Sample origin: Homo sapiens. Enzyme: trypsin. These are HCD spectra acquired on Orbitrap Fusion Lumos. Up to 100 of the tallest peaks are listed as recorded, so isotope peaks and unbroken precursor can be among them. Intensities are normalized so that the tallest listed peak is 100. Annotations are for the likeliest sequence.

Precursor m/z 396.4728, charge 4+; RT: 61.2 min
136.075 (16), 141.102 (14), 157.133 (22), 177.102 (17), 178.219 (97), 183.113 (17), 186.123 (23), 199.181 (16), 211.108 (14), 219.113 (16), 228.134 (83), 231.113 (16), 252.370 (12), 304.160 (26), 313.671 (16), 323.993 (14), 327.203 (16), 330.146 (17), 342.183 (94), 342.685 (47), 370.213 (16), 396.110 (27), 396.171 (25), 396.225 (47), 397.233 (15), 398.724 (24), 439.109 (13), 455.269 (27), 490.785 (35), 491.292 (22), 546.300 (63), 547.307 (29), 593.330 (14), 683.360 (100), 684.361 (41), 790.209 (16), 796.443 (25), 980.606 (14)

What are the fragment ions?
y2 at 304.160 | y3 at 546.300 | y4 at 683.360 | y4^2 at 342.183 | y5 at 796.443 | y5^2 at 398.724 | y6^2 at 455.269 | y7^2 at 490.785 | b2 at 228.134 | b3 at 327.203 | b2-NH3 at 211.108 | internal FA at 219.113 | y4^2 iso1 at 342.685 | y3 iso1 at 547.307 | y4 iso1 at 684.361

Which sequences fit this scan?
LNVEFALIHK[GG]ER (confidence 99%)

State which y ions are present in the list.
y2, y3, y4, y5, y6 and y7.

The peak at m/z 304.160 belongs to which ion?
The peak at m/z 304.160 belongs to y2, i.e. the last 2 residues (ER), charge 1+.